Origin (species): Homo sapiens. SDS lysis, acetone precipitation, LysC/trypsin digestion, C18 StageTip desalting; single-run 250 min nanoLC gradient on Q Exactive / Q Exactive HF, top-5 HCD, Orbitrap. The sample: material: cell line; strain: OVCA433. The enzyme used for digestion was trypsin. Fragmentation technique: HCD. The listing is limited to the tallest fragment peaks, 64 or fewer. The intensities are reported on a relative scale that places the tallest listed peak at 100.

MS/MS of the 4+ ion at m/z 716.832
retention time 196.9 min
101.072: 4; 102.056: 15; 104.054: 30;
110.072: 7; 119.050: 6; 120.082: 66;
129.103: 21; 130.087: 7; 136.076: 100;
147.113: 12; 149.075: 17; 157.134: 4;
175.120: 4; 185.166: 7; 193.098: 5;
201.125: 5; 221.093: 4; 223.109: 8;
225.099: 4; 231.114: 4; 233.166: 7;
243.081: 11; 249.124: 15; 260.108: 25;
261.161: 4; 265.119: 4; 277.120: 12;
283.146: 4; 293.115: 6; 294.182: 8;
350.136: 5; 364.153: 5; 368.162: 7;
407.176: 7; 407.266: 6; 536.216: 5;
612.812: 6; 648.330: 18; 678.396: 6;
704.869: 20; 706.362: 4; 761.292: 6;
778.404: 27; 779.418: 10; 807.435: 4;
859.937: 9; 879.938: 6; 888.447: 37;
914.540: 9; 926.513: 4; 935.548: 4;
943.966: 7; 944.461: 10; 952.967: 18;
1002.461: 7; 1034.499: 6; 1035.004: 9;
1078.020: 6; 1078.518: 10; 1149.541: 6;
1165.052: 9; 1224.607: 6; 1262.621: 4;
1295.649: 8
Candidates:
#1 MQFESSSYEGYFLAC(cam)EKERDLFK | 99%
Explained peaks: y1 (147.113), y2 (294.182), y3 (407.266), y5 (678.396), y6 (807.435), y9 (1224.607), y9++ (612.812), y10 (1295.649), y10++ (648.330), y11++ (704.869), y12++ (778.404), y13++ (859.937), y14++ (888.447), y15++ (952.967), y16++ (1034.499), y17++ (1078.020), y19++ (1165.052), b2 (260.108), b3 (407.176), b4 (536.216), y1-H2O (129.103), y1-NH3 (130.087), y14-NH3++ (879.938), y15-H2O++ (943.966), y15-NH3++ (944.461), b2-NH3 (243.081), int GY-CO (193.098), int GY (221.093), int FL-CO (233.166), int FE-CO (249.124), int FL (261.161), int YE-CO (265.119), int FE (277.120), int YE (293.115), int YEG (350.136), int FES (364.153), int GYF (368.162), imm. Q (101.072), imm. E (102.056), imm. M (104.054), imm. F (120.082), imm. Y (136.076), y16++ 13C (1035.004), y17++ 13C (1078.518)